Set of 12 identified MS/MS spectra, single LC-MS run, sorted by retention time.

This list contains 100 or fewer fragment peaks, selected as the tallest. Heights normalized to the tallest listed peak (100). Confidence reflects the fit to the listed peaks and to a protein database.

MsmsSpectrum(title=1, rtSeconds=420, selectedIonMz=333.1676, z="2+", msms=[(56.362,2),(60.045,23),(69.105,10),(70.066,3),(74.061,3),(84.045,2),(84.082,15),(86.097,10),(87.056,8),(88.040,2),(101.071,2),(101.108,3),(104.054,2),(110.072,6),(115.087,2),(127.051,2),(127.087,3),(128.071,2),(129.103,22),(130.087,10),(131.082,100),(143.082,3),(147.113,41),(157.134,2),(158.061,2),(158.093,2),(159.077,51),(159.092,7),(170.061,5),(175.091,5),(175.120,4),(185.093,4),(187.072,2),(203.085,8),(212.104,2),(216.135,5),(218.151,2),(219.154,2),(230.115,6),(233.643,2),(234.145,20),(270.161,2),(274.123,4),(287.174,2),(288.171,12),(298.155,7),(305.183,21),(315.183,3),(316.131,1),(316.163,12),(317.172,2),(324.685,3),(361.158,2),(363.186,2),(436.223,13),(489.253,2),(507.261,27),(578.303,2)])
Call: SAAMASK (very strong)
Chemical formula: C26H48N8O10S
Mass error: -1.1 ppm
Residues the ladder does not order: none
Peak identities: a1 60.045, immonium K-NH3 84.082, immonium K 101.108, immonium M 104.054, int. AA-CO 115.087, y1-H2O 129.103, y1-NH3 130.087, a2 131.082, int. AA 143.082, y1 147.113, b2 159.077, int. AM-CO 175.091, int. AM 203.085, b3-H2O 212.104, y2-H2O 216.135, b3 230.115, y2 234.145, int. AAM 274.123, y3-H2O 287.174, y3 305.183, b4 361.158, y4 436.223, y5-H2O 489.253, y5 507.261, y6 578.303

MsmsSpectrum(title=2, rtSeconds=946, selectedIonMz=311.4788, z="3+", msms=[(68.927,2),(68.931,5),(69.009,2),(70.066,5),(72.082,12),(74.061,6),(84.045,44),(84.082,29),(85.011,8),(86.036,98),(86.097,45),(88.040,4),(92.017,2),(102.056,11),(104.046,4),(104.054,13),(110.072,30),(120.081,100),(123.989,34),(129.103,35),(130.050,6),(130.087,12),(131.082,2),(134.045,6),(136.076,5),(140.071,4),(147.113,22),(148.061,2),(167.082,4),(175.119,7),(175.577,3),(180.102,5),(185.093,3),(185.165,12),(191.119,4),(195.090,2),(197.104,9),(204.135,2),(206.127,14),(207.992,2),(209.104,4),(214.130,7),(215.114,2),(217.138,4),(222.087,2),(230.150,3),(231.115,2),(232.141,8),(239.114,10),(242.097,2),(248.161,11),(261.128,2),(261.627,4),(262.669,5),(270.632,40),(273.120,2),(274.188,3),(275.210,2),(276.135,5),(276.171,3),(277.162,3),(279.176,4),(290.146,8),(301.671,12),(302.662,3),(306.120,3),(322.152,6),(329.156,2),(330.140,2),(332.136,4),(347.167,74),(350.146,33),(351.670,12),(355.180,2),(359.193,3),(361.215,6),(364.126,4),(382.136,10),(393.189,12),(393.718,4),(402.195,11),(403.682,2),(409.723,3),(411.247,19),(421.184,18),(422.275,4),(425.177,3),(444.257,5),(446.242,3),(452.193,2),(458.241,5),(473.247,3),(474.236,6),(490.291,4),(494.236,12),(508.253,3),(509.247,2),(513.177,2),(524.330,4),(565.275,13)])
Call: ETHAFGRD (very strong)
Chemical formula: C39H57N13O14
Mass error: -0.2 ppm
Residues the ladder does not order: none
Peak identities: immonium T 74.061, immonium E-H2O 84.045, immonium D 88.040, a1 102.056, immonium H 110.072, immonium F 120.081, y1 134.045, b3-H2O++ 175.577, y2-NH3 273.120, int. AFG 276.135, y2 290.146, y3-H2O 329.156, y3-NH3 330.140, y3 347.167, b3-H2O 350.146, y6++ 351.670, y7-H2O++ 393.189, y7++ 402.195, b4-H2O 421.184, y4 494.236, y5 565.275

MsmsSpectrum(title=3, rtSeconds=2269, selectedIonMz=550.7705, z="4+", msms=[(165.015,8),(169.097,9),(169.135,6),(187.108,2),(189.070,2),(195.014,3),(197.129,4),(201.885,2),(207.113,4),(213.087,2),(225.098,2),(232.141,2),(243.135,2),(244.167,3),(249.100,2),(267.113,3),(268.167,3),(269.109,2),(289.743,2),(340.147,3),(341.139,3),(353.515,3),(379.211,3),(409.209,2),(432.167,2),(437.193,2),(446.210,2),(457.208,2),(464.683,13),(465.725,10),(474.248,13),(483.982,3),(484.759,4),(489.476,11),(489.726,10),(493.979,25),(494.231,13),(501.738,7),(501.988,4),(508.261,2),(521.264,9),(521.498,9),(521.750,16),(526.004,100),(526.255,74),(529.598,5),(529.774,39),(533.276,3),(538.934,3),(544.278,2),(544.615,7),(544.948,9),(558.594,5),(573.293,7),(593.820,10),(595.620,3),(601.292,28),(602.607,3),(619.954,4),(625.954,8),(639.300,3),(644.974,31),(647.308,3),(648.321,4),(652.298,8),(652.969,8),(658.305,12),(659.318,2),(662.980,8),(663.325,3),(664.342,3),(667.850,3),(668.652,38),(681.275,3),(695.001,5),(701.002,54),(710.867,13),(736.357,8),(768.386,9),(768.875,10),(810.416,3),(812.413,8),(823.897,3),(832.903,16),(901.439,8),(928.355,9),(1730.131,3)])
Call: VPAMHEDSFKPSGNRERDK (very strong)
Chemical formula: C92H146N30O31S
Mass error: +1.7 ppm
Residues the ladder does not order: S8-F9, P11-K19
Peak identities: a2 169.135, b2 197.129, b3 268.167, int. AMH 340.147, y9+++ 353.515, y12+++ 474.248, y16++++ 483.982, y17++++ 501.738, y17++++ M+1 501.988, y9-NH3++ 521.264, y18++++ 526.004, y18++++ M+1 526.255, y9++ 529.774, y10++ 593.820, y15+++ 601.292, y16+++ 644.974, b6-H2O 647.308, y17+++ 668.652, y18+++ 701.002, y12++ 710.867, y13++ 768.386, y14-H2O++ 823.897, y14++ 832.903, y15++ 901.439

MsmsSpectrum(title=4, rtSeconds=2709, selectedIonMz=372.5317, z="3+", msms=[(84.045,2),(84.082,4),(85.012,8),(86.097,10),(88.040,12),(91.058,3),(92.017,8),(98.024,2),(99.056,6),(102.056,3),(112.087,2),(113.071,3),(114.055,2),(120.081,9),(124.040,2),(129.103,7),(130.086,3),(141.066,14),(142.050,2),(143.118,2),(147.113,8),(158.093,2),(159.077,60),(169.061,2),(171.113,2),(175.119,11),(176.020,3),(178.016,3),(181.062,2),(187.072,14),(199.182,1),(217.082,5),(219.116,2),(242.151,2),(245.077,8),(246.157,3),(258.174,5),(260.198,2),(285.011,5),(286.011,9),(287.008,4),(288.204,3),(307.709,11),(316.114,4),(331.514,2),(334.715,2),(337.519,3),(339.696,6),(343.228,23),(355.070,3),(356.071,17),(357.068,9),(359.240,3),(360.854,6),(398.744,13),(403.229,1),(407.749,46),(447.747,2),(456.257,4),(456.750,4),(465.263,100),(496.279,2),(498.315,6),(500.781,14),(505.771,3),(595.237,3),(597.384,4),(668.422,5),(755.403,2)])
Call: DADEAVRIAR (very strong)
Chemical formula: C45H78N16O17
Mass error: +0.2 ppm
Residues the ladder does not order: none
Peak identities: immonium E-H2O 84.045, immonium L/I 86.097, a1 88.040, immonium E 102.056, immonium R-NH3 112.087, int. AV-CO 143.118, y1-NH3 158.093, a2 159.077, b2-H2O 169.061, int. AV 171.113, y1 175.119, b2 187.072, int. DE-CO 217.082, int. DE 245.077, y2 246.157, y4++ 258.174, y5++ 307.709, int. ADE 316.114, y6-NH3++ 334.715, y6++ 343.228, y3 359.240, y7-H2O++ 398.744, y7++ 407.749, y8-H2O++ 456.257, y8-NH3++ 456.750, y8++ 465.263, y4-NH3 498.315, y9++ 500.781, y5-NH3 597.384, y6-NH3 668.422

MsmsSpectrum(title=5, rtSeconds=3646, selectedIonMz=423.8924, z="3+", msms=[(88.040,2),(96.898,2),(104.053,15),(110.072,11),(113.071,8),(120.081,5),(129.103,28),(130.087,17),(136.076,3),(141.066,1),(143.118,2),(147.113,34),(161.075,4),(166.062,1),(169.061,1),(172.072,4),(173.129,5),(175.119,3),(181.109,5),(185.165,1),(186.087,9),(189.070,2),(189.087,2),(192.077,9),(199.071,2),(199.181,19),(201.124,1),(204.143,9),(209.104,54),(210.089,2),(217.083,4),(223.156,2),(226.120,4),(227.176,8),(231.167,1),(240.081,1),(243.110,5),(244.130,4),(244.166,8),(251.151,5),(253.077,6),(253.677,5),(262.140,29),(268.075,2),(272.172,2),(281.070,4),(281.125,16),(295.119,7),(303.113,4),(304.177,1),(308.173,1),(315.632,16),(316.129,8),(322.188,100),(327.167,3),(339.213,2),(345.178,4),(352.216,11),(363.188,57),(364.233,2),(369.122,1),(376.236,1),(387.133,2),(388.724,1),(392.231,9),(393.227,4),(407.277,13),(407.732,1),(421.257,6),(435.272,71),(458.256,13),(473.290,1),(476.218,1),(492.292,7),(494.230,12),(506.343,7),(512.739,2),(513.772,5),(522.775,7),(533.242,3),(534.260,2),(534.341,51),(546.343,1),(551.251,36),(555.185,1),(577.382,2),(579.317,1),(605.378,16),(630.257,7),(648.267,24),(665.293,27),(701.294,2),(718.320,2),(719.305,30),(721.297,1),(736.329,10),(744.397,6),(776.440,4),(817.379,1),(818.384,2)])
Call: AHLIVANGMTDK (very strong)
Chemical formula: C54H92N16O17S
Mass error: +0.5 ppm
Residues the ladder does not order: A1-H2
Peak identities: immonium D 88.040, immonium M 104.053, immonium H 110.072, y1-H2O 129.103, y1-NH3 130.087, y1 147.113, int. GM-CO 161.075, int. NG 172.072, a2 181.109, int. AN 186.087, int. GM 189.070, int. TD-CO 189.087, int. TD-H2O 199.071, int. LI-CO 199.181, b2 209.104, int. TD 217.083, int. HL-CO 223.156, int. LI 227.176, int. ANG 243.110, y2-H2O 244.130, int. HL 251.151, y2 262.140, int. NGM 303.113, b3-H2O 304.177, b3 322.188, y3-H2O 345.178, y3 363.188, int. HLI 364.233, b8++ 388.724, a4 407.277, b4 435.272, y4-H2O 476.218, y4 494.230, a5 506.343, y10-NH3++ 522.775, y5-H2O 533.242, b5 534.341, y5 551.251, a6 577.382, b6 605.378, y6-NH3 648.267, y6 665.293, y7-H2O 718.320, y7-NH3 719.305, y7 736.329, b8 776.440

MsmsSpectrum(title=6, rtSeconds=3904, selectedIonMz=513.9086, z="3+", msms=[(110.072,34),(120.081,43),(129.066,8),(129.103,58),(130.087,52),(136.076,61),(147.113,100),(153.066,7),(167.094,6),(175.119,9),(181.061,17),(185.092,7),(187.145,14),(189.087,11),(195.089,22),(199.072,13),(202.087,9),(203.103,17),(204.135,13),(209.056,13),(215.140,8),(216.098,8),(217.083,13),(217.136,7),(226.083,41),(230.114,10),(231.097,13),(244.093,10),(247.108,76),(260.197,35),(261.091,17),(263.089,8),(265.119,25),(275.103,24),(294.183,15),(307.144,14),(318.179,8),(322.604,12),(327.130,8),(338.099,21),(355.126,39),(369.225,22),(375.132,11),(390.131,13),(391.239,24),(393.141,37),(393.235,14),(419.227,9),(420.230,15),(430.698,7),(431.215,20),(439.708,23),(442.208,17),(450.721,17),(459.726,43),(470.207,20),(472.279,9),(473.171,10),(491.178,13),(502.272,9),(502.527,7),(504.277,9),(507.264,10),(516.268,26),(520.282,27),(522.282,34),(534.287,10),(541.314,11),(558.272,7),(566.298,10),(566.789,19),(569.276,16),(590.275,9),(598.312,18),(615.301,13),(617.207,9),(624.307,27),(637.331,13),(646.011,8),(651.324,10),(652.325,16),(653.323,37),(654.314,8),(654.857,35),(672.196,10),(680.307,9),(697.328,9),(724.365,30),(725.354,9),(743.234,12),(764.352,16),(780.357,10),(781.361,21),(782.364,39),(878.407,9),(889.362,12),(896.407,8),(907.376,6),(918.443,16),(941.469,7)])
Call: EYDTIGHSAFTNGK (very strong)
Chemical formula: C67H98N18O24
Mass error: +2.5 ppm
Residues the ladder does not order: E1-Y2
Peak identities: immonium H 110.072, immonium F 120.081, y1-H2O 129.103, y1-NH3 130.087, immonium Y 136.076, y1 147.113, y2 204.135, a2 265.119, b2-H2O 275.103, y3 318.179, b3-H2O 390.131, y4 419.227, y8++ 431.215, y9-H2O++ 450.721, y9++ 459.726, b4-H2O 491.178, y10-H2O++ 507.264, y10++ 516.268, y5 566.298, y11++ 566.789, y12-H2O++ 615.301, y12++ 624.307, y6 637.331, y13-NH3++ 697.328, y7 724.365, y9 918.443

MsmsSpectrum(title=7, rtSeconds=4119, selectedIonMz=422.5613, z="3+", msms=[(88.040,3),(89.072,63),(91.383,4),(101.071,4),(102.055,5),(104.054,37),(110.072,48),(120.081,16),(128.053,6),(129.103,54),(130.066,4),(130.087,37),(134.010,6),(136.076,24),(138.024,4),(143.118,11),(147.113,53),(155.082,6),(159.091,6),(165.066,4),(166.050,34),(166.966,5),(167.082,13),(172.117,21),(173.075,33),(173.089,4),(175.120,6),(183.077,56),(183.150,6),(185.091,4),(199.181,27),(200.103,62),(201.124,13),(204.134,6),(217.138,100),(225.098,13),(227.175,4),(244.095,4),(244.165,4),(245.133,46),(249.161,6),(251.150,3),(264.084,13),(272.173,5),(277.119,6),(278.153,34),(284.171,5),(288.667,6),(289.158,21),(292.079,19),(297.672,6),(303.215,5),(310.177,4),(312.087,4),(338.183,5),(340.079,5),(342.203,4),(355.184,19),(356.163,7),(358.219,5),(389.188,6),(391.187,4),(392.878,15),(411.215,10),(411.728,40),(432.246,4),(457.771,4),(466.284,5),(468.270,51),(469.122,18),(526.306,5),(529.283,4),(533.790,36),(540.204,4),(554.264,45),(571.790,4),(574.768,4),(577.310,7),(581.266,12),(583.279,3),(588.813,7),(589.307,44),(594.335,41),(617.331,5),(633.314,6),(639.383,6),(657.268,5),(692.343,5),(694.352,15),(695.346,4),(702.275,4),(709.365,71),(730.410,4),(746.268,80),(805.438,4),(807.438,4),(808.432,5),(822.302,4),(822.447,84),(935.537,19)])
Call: AQMLLDQYRK (very strong)
Chemical formula: C55H92N16O16S
Mass error: +1.8 ppm
Residues the ladder does not order: A1-Q2
Peak identities: immonium D 88.040, immonium Q 101.071, immonium M 104.054, y1-H2O 129.103, y1-NH3 130.087, immonium Y 136.076, y1 147.113, b2-NH3 183.077, int. LL-CO 199.181, b2 200.103, int. ML-CO 217.138, int. LL 227.175, int. DQ 244.095, int. ML 245.133, y4-NH3++ 289.158, y4++ 297.672, y2 303.215, int. LLD 342.203, y5++ 355.184, int. MLL 358.219, y6++ 411.728, y3 466.284, y7++ 468.270, y8++ 533.790, y4-NH3 577.310, y9-H2O++ 588.813, y9-NH3++ 589.307, y4 594.335, y5-NH3 692.343, y5 709.365, y6 822.447, y7 935.537

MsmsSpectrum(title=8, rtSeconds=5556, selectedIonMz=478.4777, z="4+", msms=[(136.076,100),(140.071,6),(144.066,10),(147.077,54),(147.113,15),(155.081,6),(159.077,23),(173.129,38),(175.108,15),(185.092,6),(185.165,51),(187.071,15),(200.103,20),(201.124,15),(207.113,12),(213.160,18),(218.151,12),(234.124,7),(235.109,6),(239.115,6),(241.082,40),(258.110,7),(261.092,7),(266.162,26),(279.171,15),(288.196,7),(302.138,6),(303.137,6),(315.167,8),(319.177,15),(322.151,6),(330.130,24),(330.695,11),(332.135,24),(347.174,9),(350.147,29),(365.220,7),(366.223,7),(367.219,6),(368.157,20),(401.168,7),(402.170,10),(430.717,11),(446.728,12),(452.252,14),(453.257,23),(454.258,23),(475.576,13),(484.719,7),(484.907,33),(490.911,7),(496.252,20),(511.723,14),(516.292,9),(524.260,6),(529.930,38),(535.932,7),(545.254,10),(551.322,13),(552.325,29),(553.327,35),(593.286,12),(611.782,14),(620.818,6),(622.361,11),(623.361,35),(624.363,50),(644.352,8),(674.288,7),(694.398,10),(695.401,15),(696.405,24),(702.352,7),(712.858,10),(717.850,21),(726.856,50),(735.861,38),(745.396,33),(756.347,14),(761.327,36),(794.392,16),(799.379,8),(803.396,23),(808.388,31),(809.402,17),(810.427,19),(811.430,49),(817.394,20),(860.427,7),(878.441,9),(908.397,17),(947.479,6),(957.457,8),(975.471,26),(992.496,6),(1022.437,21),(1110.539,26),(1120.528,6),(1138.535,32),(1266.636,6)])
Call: ETHKPLGDWRYSYMQ (strong)
Chemical formula: C86H123N23O25S
Mass error: +1.9 ppm
Residues the ladder does not order: E1-H3, P5-D8, W9-S12
Peak identities: immonium Y 136.076, y1 147.077, y2-NH3 261.092, b3-H2O 350.147, b3 368.157, b8-H2O++ 430.717, b12+++ 490.911, b4 496.252, int. WRYS 593.286, b12-H2O++ 726.856, b12++ 735.861, b7-H2O 745.396, b13-H2O++ 808.388, b13++ 817.394, b8-H2O 860.427, b8 878.441

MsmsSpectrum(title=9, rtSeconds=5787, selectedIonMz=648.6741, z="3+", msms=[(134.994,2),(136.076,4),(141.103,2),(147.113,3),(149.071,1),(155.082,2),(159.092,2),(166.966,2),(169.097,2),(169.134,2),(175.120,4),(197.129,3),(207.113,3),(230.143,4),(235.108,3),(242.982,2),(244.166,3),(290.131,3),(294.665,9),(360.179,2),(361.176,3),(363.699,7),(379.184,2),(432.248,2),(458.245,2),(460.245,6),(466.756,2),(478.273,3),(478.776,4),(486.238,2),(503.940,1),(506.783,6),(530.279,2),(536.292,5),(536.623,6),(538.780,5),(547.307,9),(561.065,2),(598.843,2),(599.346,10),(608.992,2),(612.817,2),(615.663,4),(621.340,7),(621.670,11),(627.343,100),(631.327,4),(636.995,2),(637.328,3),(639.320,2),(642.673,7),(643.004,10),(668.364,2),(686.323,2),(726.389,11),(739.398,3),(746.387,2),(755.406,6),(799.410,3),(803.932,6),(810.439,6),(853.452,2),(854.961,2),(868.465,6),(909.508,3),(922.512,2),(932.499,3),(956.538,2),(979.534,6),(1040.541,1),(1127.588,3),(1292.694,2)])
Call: QLNRQLDM[+15.9949]ILDEQRR (strong)
Chemical formula: C79H138N28O27S
Mass error: -0.1 ppm
Residues the ladder does not order: Q1-N3, R4-D7, M8-L10, Q13-R14
Peak identities: y1 175.120, y3++ 230.143, y4++ 294.665, y8-CH4SO++ 506.783, y12+++ 530.279, y8++ 538.780, b10++ 621.340, precursor-CH4SO+++ 627.343, precursor-H2O+++ 642.673, precursor-NH3+++ 643.004, y5-NH3 686.323, y6-NH3 799.410, b7 868.465, y9-CH4SO 1127.588, b11-CH4SO 1292.694

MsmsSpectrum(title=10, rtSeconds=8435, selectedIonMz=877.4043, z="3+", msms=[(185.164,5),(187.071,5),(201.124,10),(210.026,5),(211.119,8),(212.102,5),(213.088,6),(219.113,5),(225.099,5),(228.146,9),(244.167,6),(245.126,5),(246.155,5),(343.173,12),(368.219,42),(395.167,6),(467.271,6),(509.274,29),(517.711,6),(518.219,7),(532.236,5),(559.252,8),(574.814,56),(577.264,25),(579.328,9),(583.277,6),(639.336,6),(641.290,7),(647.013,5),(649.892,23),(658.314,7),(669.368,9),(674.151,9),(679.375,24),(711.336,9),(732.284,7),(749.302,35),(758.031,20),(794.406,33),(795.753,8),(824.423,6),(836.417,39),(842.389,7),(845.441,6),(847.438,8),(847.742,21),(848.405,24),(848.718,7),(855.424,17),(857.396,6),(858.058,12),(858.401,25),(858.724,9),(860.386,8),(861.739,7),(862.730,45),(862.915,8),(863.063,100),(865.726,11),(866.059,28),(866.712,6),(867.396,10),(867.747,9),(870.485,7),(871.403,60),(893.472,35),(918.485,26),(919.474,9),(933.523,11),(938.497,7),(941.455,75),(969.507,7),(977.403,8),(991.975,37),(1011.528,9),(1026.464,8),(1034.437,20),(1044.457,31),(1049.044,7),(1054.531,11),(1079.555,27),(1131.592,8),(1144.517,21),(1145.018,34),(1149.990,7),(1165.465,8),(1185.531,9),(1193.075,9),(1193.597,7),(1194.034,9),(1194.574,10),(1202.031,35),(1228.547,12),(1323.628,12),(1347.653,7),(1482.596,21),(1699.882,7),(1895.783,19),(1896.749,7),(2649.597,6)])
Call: ARDC[+57.0215]LTPM[+15.9949]GM[+15.9949]TSENVAERFGISR (strong)
Chemical formula: C106H176N34O38S3
Mass error: -5.2 ppm
Residues the ladder does not order: A1-R2, C4-M10, T11-S12, N14-E17, F19-S22
Peak identities: b2-NH3 211.119, b2 228.146, y2-NH3 245.126, b3 343.173, y6++ 368.219, y9-NH3++ 509.274, y10++ 574.814, y5 579.328, y11++ 639.336, y7-NH3 847.438, precursor-H2O+++ 871.403, y8-NH3 918.485, b18++ 1026.464, y10-NH3 1131.592, y20++ 1144.517, y20++ M+1 1145.018, b10 1165.465, y21++ 1202.031, b22++ 1228.547, y12-NH3 1347.653, b13 1482.596, b17 1895.783

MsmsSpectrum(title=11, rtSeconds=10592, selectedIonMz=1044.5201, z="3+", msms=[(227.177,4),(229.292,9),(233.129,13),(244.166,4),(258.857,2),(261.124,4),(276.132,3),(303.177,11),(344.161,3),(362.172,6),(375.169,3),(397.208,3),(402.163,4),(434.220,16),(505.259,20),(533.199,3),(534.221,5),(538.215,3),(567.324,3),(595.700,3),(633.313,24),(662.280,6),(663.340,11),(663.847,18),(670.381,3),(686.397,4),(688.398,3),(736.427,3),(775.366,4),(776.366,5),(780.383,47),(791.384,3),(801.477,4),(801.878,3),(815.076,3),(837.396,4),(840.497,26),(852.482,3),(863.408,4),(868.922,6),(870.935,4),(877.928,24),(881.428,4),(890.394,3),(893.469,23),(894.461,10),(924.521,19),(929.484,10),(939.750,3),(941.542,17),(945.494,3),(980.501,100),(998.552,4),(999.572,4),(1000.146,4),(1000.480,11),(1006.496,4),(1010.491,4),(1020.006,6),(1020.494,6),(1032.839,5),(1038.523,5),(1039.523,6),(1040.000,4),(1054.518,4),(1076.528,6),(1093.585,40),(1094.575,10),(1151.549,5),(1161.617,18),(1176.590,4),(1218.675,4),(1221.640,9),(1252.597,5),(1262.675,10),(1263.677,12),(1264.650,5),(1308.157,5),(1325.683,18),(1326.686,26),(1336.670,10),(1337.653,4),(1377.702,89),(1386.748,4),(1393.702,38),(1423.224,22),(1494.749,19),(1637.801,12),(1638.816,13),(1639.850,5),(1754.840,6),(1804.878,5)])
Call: LLSAERAVTGYTDPYTGDQISLFQAMQR (very strong)
Chemical formula: C137H215N37O45S
Mass error: -0.3 ppm
Residues the ladder does not order: S3-R6, A7-V8, P14-Y15, Q27-R28
Peak identities: b2 227.177, int. PY-CO 233.129, int. PY 261.124, int. FQ 276.132, y2 303.177, int. PYT-H2O 344.161, int. PYT 362.172, int. TGDQ 402.163, y3 434.220, y4 505.259, int. PYTGD 534.221, y5 633.313, int. PYTGDQ 662.280, b6 670.381, y6 780.383, b8 840.497, y15-H2O++ 868.922, y15++ 877.928, y7 893.469, b9-NH3 924.521, b9 941.542, y8 980.501, b10 998.552, b19++ 1020.006, precursor-H2O+++ 1038.523, b20++ 1076.528, y9 1093.585, b11 1161.617, b22++ 1176.590, y10 1221.640, b12 1262.675, b12 M+1 1263.677, y11 1336.670, b13 1377.702, y12 1393.702, y13 1494.749, b15 1637.801, b15 M+1 1638.816, y15 1754.840

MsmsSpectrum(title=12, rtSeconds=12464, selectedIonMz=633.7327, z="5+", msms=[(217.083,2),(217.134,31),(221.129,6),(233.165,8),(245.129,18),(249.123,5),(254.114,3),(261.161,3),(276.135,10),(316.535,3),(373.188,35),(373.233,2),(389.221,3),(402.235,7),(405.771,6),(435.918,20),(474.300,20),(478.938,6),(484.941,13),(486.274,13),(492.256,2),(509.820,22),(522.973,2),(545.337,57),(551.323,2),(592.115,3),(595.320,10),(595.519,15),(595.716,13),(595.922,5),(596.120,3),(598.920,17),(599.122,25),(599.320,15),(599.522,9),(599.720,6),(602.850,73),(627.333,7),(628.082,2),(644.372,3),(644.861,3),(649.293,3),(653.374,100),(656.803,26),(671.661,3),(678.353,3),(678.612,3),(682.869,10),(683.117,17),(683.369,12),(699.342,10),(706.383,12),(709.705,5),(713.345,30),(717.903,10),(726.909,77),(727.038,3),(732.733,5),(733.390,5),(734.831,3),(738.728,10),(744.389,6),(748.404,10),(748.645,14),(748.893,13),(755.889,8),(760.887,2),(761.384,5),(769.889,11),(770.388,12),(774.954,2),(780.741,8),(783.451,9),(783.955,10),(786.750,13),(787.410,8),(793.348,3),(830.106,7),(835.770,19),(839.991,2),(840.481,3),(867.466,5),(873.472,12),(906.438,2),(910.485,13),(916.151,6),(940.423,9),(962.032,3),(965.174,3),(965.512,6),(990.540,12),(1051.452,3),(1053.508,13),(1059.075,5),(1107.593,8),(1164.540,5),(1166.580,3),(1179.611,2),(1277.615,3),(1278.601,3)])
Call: SSPFQLFGSPHGEDLLFTDAAHGLLRVPR (very strong)
Chemical formula: C144H218N40O41
Mass error: +2.1 ppm
Residues the ladder does not order: P3-F4, G8-S9, E13-D14, G23-R29
Peak identities: int. TD 217.083, int. PF-CO 217.134, int. FT-CO 221.129, int. LF-CO 233.165, int. PF 245.129, int. FT 249.123, b3-H2O 254.114, int. LF 261.161, int. FQ 276.135, y8+++ 316.535, int. PFQ 373.188, int. FQL 389.221, y11+++ 402.235, y7++ 405.771, y12+++ 435.918, y8++ 474.300, y13+++ 484.941, int. PFQL 486.274, y9++ 509.820, y10++ 545.337, y27^5 598.920, y27^5 M+1 599.122, y27^5 M+2 599.320, y27^5 M+3 599.522, y11++ 602.850, y12-H2O++ 644.372, y12-NH3++ 644.861, int. PHGEDL 649.293, y12++ 653.374, y19+++ 706.383, y13-H2O++ 717.903, y13++ 726.909, b14-H2O++ 734.831, y20+++ 738.728, y14++ 783.451, y14++ M+1 783.955, y22+++ 786.750, y23+++ 835.770, y15++ 839.991, y24+++ 873.472, y25+++ 916.151, y17++ 962.032, y18++ 990.540, y19++ 1059.075, y20++ 1107.593, y22++ 1179.611

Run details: Sample source (organism): Mus musculus. Experimental condition: material: primary hepatocytes; genotype: liver-specific Cluh knockout. Proteins were proteolysed with trypsin. Fragmentation: HCD; instrument: Q Exactive.